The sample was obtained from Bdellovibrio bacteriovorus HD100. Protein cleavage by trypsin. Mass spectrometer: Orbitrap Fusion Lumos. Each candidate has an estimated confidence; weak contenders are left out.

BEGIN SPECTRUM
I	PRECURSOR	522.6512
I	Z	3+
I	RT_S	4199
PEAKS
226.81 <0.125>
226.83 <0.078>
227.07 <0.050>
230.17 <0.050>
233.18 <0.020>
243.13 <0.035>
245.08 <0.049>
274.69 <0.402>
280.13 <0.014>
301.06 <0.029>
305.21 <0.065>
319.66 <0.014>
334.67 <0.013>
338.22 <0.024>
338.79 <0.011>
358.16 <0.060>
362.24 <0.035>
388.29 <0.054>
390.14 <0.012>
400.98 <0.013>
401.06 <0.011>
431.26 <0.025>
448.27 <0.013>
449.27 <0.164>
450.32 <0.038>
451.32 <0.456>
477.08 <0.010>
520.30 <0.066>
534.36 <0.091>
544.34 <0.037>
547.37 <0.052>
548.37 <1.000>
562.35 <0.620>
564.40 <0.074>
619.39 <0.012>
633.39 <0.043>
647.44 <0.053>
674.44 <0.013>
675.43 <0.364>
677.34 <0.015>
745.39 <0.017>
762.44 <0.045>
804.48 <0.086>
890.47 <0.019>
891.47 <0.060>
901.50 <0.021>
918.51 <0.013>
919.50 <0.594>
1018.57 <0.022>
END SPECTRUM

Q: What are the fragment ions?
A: y2 548.37, b3 562.35, b6 919.50, y1 451.32, y2++ 274.69, b4 675.43, b2 449.27, a3 534.36, b5 804.48, tag ion 305.21, int(LED) 358.16, y3 647.44, int(ED-H2O) 227.07, int(ED) 245.08, b3-H2O 544.34, b1 362.24, int(LE) 243.13, b2-H2O 431.26, b7 1018.57

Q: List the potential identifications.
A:
* [TMTpro]-GSLLEDVPK[TMTpro] 0.99